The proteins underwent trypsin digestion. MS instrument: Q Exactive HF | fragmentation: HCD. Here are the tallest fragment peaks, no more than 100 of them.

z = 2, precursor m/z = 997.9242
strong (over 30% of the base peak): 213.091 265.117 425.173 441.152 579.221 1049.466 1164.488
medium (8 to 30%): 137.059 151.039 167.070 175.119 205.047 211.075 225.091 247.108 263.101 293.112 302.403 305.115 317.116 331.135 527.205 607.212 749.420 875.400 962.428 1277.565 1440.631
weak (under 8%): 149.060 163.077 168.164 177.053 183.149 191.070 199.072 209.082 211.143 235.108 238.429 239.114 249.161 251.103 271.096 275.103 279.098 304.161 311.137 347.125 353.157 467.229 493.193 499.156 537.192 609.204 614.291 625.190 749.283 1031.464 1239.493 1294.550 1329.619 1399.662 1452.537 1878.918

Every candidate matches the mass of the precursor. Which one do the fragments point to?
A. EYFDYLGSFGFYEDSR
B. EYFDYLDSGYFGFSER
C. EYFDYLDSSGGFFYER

Best fit: C

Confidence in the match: 99%
Ion assignments:
ion	m/z
y1	175.12
a2	265.12
b2-H2O	275.10
b2	293.11
y2	304.16
y3	467.23
b4-H2O	537.19
y4	614.29
y7	875.40
y8	962.43
y9-H2O	1031.46
y9	1049.47
y10	1164.49
y11	1277.57
y12	1440.63